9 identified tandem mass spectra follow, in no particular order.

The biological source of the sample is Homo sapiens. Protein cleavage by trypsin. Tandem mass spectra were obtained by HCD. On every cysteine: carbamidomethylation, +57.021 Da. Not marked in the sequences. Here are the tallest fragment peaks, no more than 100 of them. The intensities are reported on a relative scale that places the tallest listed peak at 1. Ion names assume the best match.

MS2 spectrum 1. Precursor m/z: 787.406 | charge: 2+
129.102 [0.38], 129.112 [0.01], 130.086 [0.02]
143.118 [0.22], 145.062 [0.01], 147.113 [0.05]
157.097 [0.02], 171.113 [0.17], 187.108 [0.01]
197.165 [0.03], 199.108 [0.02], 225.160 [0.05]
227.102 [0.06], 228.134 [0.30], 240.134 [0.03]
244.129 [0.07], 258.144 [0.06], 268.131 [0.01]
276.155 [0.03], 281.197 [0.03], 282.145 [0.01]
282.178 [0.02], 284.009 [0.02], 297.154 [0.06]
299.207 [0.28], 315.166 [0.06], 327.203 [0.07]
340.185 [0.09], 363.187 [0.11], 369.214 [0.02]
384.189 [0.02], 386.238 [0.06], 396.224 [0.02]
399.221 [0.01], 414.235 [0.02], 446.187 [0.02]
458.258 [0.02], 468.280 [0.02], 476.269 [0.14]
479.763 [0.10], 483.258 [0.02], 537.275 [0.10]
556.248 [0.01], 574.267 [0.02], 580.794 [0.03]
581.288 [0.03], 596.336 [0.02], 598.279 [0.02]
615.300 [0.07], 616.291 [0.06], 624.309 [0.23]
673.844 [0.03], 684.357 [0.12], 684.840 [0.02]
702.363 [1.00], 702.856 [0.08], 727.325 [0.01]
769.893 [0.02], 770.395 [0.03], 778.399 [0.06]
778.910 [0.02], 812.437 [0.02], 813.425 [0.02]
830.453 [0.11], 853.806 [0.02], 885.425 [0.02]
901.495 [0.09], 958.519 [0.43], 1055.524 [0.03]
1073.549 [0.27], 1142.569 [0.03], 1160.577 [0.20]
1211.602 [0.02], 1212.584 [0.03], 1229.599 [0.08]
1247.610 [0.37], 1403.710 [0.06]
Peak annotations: y1 +K (147.11); y2 +E (276.16); y3 +S (363.19); y4 +L (476.27); y6 +PE (702.36); y7 +K (830.45); y8 +A (901.50); y9 +G (958.52); y9²⁺ (479.76); y10 +N[Deamidated] (1073.55); y10²⁺ (537.28); y11 +S (1160.58); y11²⁺ (580.79); y12 +S (1247.61); y12²⁺ (624.31); y13²⁺ +V (673.84); y14 +G (1403.71); b2 +GI (171.11); b3 +G (228.13); b4 +V (327.20); b5 +S (414.24); b7 +SN[Deamidated] (616.29); y1-H2O (129.10); y1-NH3 (130.09); y2-H2O (258.14); y4-H2O (458.26); y6-H2O (684.36); y7-NH3 (813.43); y10-H2O (1055.52); y11-H2O (1142.57); y12-H2O (1229.60); y12-H2O²⁺ (615.30); b5-H2O (396.22); b6-H2O (483.26); b7-H2O (598.28); b9-NH3 (727.33); a2 (143.12); a4 (299.21); a5 (386.24); parent-H2O²⁺ (778.40); internal-GV (157.10); internal-VS (187.11); internal-PE-CO (199.11); internal-PE (227.10); internal-GVS (244.13); internal-PEL (340.19); internal-KPEL (468.28)
Potential peptides:
1. GIGVSSN[Deamidated]GAKPELSEK - 0.99

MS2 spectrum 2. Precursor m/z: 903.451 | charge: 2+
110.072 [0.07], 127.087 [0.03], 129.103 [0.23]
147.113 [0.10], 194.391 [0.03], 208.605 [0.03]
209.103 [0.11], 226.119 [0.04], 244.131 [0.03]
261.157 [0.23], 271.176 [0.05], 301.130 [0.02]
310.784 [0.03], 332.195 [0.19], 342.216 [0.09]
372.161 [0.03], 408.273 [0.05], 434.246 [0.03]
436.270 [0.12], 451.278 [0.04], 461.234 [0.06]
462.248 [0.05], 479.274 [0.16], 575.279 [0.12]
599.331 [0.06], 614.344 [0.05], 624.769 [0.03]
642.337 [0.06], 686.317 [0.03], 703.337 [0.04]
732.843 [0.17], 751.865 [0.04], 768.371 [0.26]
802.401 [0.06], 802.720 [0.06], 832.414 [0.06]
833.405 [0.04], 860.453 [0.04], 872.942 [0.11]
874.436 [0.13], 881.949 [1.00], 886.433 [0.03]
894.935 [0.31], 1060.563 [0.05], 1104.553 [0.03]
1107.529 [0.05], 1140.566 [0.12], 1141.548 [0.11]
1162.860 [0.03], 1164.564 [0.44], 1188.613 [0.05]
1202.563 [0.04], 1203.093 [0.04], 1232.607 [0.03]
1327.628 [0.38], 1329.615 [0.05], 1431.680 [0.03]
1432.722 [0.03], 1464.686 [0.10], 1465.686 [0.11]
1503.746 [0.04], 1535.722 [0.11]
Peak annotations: y1 +K (147.11); y2 +N (261.16); y3 +A (332.20); y4 +E (461.23); y5 +N (575.28); y6 +Q (703.34); y7 +V (802.40); y10 +GFT (1107.53); y11 +G (1164.56); y12 +Y (1327.63); y13 +H (1464.69); y13²⁺ (732.84); y14 +A (1535.72); y14²⁺ (768.37); y15²⁺ +K (832.41); b2 +[Carbamyl]-VK (271.18); b3 +A (342.22); b4 +H (479.27); b5 +Y (642.34); y1-H2O (129.10); y2-NH3 (244.13); y6-NH3 (686.32); b4-NH3 (462.25); b8-NH3 (886.43); a4 (451.28); a5 (614.34); parent-NH3²⁺ (894.94); internal-AH (209.10); internal-HY (301.13); Imm-H (110.07); y13 M+1 (1465.69)
Potential peptides:
1. [Carbamyl]-VKAHYGGFTVQNEANK - 0.99

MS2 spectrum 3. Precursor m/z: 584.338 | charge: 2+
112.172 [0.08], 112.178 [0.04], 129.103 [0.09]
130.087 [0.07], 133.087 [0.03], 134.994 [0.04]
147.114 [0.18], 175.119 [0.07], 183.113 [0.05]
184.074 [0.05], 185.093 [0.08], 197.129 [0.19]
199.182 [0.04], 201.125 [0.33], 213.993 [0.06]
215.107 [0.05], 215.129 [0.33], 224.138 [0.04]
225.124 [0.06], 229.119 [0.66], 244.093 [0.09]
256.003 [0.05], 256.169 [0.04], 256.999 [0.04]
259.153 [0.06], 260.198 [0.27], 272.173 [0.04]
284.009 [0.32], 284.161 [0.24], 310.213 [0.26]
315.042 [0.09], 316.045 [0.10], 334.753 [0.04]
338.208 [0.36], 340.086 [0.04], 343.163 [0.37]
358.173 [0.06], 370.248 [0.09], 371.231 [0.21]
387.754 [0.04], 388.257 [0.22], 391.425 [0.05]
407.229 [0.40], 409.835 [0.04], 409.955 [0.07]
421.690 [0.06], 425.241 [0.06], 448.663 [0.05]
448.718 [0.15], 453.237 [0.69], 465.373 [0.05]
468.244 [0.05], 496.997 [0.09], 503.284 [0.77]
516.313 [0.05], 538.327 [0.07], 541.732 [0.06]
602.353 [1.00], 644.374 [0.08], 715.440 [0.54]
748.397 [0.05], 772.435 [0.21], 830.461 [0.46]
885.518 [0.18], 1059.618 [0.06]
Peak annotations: y1 +K (147.11); y2 +L (260.20); y3 +Q (388.26); y4 +D (503.28); y5 +V (602.35); y6 +I (715.44); y7 +D (830.46); b2 +[Gln->pyro-Glu]-QL (225.12); b3 +I (338.21); b4 +D (453.24); y1-H2O (129.10); y1-NH3 (130.09); y3-H2O (370.25); y3-NH3 (371.23); a2 (197.13); a3 (310.21); a4 (425.24); internal-ID-CO (201.13); internal-ID (229.12); internal-DQ (244.09); internal-VDQ (343.16)
Potential peptides:
1. [Gln->pyro-Glu]-QLIDIVDQLK - 0.99

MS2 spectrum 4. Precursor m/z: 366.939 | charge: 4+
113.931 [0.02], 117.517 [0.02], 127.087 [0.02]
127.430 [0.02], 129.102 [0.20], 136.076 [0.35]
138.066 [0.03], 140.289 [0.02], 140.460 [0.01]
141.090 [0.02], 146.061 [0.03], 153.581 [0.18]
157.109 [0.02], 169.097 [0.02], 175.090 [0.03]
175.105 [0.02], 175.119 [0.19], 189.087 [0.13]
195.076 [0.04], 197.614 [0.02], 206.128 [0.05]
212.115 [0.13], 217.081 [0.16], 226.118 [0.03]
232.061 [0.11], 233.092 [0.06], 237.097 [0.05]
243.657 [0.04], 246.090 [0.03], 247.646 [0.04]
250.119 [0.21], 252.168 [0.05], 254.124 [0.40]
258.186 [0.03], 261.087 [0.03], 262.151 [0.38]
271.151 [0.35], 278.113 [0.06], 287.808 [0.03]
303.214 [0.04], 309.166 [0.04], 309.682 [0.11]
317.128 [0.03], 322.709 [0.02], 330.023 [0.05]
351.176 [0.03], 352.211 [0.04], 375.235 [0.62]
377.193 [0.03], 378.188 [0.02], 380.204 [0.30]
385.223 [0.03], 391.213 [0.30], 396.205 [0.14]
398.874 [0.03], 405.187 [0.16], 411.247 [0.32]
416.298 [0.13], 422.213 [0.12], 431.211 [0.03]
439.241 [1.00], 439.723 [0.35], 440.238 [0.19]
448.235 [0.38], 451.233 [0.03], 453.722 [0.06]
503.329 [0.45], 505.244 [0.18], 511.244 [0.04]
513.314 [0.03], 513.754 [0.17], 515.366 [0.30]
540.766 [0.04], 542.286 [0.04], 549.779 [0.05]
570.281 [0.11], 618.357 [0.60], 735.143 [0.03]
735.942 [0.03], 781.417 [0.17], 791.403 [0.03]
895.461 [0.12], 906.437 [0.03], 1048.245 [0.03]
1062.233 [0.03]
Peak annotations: y1 +R (175.12); y2 +S (262.15); y3 +L (375.24); y4 +K (503.33); y4²⁺ (252.17); y5 +D (618.36); y5²⁺ (309.68); y6 +Y (781.42); y6²⁺ (391.21); y7 +N (895.46); y7²⁺ (448.24); y8²⁺ +M (513.75); b2 +NR (271.15); b4 +PA (439.24); b5 +M (570.28); y1-H2O (157.11); y4-NH3²⁺ (243.66); y7-NH3²⁺ (439.72); y8-NH3²⁺ (505.24); y9-NH3²⁺ (540.77); b2-NH3 (254.12); b3-NH3 (351.18); b4-NH3 (422.21); a4 (411.25); a5 (542.29); internal-PA (169.10); internal-MN (246.09); internal-NY-CO (250.12); internal-NY (278.11); internal-AMN (317.13); Imm-Y (136.08)
Potential peptides:
1. NRPAMNYDKLSR - 0.99

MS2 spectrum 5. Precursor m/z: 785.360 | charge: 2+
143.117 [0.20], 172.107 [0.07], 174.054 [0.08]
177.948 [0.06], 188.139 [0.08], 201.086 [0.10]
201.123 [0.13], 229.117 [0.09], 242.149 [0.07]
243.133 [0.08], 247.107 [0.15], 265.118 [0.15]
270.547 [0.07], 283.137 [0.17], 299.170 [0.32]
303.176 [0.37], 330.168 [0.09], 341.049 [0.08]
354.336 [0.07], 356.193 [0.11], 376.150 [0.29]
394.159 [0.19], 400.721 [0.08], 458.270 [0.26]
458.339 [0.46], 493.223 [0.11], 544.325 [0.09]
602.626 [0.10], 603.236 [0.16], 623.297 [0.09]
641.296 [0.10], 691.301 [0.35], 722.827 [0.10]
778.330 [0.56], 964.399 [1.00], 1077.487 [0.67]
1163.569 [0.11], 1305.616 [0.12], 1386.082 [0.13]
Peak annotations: y2 +QR (303.18); y6 (691.30); y7 +S (778.33); y8 +W (964.40); y9 +L (1077.49); y11 +Q[Deamidated]V (1305.62); b2 +YT (265.12); b3 +Q[Deamidated] (394.16); b4 +V (493.22); b2-H2O (247.11); b3-H2O (376.15); internal-Q[Deamidated]V-CO (201.12); internal-Q[Deamidated]V (229.12); internal-TQ[Deamidated]V (330.17)
Potential peptides:
1. YTQ[Deamidated]VLWSGSEDQR - 0.99

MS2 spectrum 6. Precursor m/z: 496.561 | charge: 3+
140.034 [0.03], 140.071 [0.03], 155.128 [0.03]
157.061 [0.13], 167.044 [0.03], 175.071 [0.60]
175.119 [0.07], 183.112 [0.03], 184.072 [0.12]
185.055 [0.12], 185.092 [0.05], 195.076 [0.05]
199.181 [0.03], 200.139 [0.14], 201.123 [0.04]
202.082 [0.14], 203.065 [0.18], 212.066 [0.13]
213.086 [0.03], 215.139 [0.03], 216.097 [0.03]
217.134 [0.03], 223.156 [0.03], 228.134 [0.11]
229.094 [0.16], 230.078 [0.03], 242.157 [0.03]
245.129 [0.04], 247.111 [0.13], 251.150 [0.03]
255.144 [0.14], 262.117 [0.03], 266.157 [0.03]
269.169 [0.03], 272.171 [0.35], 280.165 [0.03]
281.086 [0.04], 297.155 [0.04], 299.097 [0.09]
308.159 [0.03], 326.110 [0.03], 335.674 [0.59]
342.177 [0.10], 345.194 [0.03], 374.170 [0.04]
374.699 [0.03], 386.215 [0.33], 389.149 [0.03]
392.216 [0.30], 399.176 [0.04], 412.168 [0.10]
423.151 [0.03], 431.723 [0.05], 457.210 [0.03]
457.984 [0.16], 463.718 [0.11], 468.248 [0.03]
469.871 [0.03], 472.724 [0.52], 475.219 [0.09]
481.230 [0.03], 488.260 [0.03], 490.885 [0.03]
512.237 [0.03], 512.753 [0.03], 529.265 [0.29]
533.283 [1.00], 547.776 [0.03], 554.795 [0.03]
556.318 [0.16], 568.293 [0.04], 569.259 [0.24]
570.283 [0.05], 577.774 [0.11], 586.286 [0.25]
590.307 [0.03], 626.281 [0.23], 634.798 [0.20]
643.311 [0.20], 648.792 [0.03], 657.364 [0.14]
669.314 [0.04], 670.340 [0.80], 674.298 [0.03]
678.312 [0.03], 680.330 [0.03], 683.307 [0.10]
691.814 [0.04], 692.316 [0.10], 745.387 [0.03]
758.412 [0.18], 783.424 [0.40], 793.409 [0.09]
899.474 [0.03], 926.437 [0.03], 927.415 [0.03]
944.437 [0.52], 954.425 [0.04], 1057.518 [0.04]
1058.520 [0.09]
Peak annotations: y1 +R (175.12); y2 +P (272.17); y3 +N (386.22); y4 +F (533.28); y5 +H (670.34); y5²⁺ (335.67); y6 +L (783.42); y6²⁺ (392.22); y9²⁺ +N[Deamidated]LC (586.29); y10²⁺ +N (643.31); b2 +DS (203.07); y2-NH3 (255.14); y7-NH3²⁺ (463.72); y9-NH3²⁺ (577.77); y10-NH3²⁺ (634.80); y11-NH3²⁺ (678.31); b2-H2O (185.06); b3-H2O (299.10); a2 (175.07); parent-NH3³⁺ (490.89); internal-SN-H2O (184.07); internal-SN (202.08); internal-LH-CO (223.16); internal-NN[Deamidated] (230.08); internal-LH (251.15); internal-FN (262.12); internal-N[Deamidated]LC (389.15); internal-HFN (399.18)
Potential peptides:
1. DSNN[Deamidated]LCLHFNPR - 0.99

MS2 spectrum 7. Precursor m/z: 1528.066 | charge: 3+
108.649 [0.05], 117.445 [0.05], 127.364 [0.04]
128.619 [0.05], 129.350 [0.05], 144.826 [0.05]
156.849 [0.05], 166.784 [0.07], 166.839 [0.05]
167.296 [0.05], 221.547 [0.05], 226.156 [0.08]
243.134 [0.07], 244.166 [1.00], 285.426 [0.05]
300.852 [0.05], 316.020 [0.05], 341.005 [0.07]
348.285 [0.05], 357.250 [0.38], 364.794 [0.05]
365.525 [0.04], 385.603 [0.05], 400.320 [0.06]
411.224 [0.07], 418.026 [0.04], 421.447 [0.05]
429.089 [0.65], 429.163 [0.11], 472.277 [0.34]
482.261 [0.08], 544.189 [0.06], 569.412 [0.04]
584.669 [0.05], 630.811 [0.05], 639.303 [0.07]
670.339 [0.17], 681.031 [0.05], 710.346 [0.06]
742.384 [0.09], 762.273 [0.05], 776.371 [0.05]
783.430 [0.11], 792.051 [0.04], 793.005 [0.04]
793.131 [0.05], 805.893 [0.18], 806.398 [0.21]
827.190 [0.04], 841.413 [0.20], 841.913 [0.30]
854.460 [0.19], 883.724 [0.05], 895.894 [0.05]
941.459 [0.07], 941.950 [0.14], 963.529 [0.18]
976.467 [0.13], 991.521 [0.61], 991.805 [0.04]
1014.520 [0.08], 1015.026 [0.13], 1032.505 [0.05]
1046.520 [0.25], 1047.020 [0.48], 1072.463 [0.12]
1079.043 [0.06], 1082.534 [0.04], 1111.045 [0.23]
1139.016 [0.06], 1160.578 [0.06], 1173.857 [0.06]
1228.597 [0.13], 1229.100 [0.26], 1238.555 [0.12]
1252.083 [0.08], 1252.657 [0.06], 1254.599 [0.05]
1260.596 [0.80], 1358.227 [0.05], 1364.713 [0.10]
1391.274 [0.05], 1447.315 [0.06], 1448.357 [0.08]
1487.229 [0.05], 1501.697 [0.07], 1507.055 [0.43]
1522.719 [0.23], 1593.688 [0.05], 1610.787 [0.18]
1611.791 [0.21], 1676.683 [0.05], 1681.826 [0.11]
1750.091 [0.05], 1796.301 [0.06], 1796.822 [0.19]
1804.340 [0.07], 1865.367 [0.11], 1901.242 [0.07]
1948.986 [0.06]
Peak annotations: y2 +PK (244.17); y3 +L (357.25); y4 +D (472.28); y8 (976.47); y10 +FD (1238.56); y13 +PFK (1610.79); y13²⁺ (805.89); y14 +A (1681.83); y14²⁺ (841.41); y16²⁺ +AE (941.46); y18²⁺ +PI (1046.52); y19²⁺ +E (1111.05); y22²⁺ +PSD (1260.60); b2 +IE (243.13); b6 (670.34); b7 +L (783.43); b8 +A (854.46); b9 +H (991.52); b12 +PYL (1364.71); y2-H2O (226.16); y18-CH4SO²⁺ (1014.52); y19-CH4SO²⁺ (1079.04); y22-CH4SO²⁺ (1228.60); y22-NH3²⁺ (1252.08); a9 (963.53); internal-EPIA (411.22); internal-PSDE (429.16); internal-PIAEA (482.26); internal-PSDEPI (639.30); y13²⁺ M+1 (806.40); y14²⁺ M+1 (841.91); y18-CH4SO²⁺ M+1 (1015.03); y18²⁺ M+1 (1047.02); y22-CH4SO²⁺ M+1 (1229.10); y13 M+1 (1611.79)
Potential peptides:
1. IEVEQALAHPYLEQYYDPSDEPIAEAPFKFDM[Oxidation]ELDDLPK - 0.90

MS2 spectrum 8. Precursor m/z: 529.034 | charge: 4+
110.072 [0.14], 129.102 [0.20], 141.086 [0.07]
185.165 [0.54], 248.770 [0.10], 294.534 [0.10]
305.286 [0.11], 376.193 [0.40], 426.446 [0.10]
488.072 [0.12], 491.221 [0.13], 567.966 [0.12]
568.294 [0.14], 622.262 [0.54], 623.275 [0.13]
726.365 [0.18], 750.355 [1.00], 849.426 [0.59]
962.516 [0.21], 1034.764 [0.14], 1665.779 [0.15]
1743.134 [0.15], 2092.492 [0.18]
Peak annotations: y3 +NSR (376.19); y4 +D (491.22); y5 +M (622.26); y6 +K (750.36); y7 +V (849.43); y8 +I (962.52); y13²⁺ (726.37); y15³⁺ +HI (567.97); a2 (185.17); Imm-H (110.07)
Potential peptides:
1. VLQAHISDTSVIVKMDNSR - 0.90

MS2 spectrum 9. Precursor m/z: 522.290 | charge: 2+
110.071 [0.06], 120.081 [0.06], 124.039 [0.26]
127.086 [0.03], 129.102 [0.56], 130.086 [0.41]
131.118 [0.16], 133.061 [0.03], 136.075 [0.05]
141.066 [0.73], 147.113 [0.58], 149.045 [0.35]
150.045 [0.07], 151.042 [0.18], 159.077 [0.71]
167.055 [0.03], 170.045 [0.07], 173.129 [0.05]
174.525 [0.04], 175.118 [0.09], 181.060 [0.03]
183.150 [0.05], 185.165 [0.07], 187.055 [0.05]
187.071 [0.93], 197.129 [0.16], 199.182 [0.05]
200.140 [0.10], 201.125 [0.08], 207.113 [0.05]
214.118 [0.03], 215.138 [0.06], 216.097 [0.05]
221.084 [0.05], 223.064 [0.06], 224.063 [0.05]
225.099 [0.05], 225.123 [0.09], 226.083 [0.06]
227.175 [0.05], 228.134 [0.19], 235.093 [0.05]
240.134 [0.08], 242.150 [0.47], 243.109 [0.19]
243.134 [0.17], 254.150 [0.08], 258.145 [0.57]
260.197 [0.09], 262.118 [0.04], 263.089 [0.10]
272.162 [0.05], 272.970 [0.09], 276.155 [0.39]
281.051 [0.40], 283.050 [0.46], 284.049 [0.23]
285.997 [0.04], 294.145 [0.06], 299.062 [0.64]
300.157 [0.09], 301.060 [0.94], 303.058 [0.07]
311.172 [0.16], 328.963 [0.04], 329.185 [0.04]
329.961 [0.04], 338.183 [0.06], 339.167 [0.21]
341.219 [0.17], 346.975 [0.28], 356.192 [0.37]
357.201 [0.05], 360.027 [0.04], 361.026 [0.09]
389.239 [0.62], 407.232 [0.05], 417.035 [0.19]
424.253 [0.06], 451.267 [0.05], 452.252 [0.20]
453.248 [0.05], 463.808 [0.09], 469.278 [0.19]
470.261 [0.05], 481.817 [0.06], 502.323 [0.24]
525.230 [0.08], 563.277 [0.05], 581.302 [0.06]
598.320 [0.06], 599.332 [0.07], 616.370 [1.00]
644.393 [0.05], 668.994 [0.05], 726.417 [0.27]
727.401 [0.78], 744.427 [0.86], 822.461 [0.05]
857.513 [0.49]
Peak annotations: y1 +K (147.11); y2 +Q[Deamidated] (276.16); y3 +L (389.24); y4 +I (502.32); y5 +N (616.37); y6 +Q (744.43); y7 +I (857.51); b2 +GE (187.07); b3 +I (300.16); y1-H2O (129.10); y1-NH3 (130.09); y2-H2O (258.15); y5-NH3 (599.33); y6-NH3 (727.40); b5-NH3 (525.23); a2 (159.08); a3 (272.16); internal-NIL (341.22); internal-IQN (356.19); internal-IQNI (469.28); internal-NILQ[Deamidated] (470.26)
Potential peptides:
1. GEIQNILQ[Deamidated]K - 0.99